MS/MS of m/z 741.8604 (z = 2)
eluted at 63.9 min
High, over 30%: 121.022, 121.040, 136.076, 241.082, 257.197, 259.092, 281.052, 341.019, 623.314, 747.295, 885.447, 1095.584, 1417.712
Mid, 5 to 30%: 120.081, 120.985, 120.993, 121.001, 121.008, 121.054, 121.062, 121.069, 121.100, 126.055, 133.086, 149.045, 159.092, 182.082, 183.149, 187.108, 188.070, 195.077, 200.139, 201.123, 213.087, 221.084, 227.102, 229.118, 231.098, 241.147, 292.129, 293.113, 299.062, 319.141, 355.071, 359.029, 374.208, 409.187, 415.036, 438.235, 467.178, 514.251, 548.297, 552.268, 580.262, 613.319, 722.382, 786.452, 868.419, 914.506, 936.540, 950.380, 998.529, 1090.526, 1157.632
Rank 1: EEEPLYVNAKQY (confidence 0.99)
Modified residues: none
Backbone bonds with an ion: 8 of 11
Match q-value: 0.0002
Protein match: Nuclear transcription factor Y subunit alpha (NFYA, P23511)
Position in protein: 261-272
Order taken from the database: N8-A9, K10-Q11
Labelled peaks:
- 182.082: y1
- 438.235: y3
- 623.314: y5
- 722.382: y6
- 885.447: y7
- 998.529: y8
- 1095.584: y9
- 548.297: y9^2
- 259.092: b2
- 292.129: y2-H2O
- 293.113: y2-NH3
- 868.419: y7-NH3
- 241.082: b2-H2O
- 467.178: b4-H2O
- 580.262: b5-H2O
- 231.098: a2
- 374.208: internal PLY
- 136.076: imm Y

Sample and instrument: This one is from Homo sapiens. Recorded for this sample: material: primary tumor tissue (large intestine); clinical group: colorectal adenocarcinoma; extract: HLA class I peptides (W6/32 immunoprecipitation). Enzyme field: none; sample not digested. Instrument of acquisition: Orbitrap Ascend.